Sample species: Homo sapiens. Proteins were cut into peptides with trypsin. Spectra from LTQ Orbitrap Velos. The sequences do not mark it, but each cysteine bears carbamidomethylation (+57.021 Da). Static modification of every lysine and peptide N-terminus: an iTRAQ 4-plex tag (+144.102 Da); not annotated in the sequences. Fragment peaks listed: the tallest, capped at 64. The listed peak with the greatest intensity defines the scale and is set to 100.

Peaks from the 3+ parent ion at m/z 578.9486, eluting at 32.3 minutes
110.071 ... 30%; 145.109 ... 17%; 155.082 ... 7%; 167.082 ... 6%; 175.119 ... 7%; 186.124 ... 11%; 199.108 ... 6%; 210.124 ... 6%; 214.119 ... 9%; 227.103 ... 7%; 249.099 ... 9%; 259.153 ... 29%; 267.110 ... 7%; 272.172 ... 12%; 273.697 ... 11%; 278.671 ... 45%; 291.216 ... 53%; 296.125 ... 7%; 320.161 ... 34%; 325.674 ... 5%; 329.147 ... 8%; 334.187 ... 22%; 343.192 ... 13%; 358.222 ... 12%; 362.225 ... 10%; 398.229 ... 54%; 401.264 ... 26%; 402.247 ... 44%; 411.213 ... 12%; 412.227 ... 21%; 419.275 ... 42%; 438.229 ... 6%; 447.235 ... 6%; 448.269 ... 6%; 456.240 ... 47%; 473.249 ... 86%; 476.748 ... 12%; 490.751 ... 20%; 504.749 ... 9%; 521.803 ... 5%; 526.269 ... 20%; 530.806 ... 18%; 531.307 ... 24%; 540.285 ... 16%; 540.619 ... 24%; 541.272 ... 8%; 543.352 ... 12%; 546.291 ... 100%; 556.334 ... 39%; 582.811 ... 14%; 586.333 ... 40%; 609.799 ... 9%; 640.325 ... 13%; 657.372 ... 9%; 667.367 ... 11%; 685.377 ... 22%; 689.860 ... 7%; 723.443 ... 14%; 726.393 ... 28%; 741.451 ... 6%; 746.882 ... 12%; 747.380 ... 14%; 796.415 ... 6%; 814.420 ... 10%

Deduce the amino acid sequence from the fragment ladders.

Given a precursor m/z of 578.9486 and a charge of 3+, the neutral mass equals 1733.824 Da.

y series, C-terminal end first, starting from the mass of water plus a proton (19.018):
y1 291.216: +272.198 = K(+144.10)
y2 419.275: +128.059 = Q
y3 556.334: +137.059 = H
y4 685.377: +129.043 = E
y5 814.420: +129.043 = E
Beyond the last y ion, up to the whole peptide (MH+): 920.41 = an unassigned stretch

b ladder from the N-terminus, baseline proton = 1.007:
b1 259.153: +258.146 = N with the terminal +144.10
b2 358.222: +99.069 = V
b3 473.249: +115.027 = D
b4 586.333: +113.084 = L/I
b5 657.372: +71.039 = A

From b 657.372, y 814.420 and the neutral mass: 264.05 = an unassigned stretch

These steps get as far as NVDLA<gap 264.05>EEHQK, leaving the gaps open. L = Leu or Ile.

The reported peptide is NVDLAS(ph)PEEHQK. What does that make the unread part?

Gap 264.05 -> S(ph)P (264.051)
Its calculated mass is 1733.823 Da, and the precursor gives 1733.824.

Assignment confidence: high, 99%
What each peak is:
mz,ion
546.29,prec-H3PO4 3+
473.25,b3
291.22,y1
456.24,y6 2+
278.67,y3 2+
402.25,y2-NH3
419.28,y2
586.33,b4
556.33,y3
110.07,Imm-H
259.15,b1
726.39,b6-H3PO4
401.26,y2-H2O
334.19,y4-H2O 2+
685.38,y4
490.75,y7-H3PO4 2+
526.27,y8-H3PO4 2+
145.11,cleaved tag
582.81,y9-H3PO4 2+
343.19,y4 2+
358.22,b2
667.37,y4-H2O
814.42,y5
657.37,b5
249.10,EH-H2O internal
609.80,b10-H3PO4 2+
689.86,y11-H3PO4 2+
227.10,PE internal
267.11,EH internal
199.11,PE-CO internal
447.24,y6-H2O 2+
796.42,y5-H2O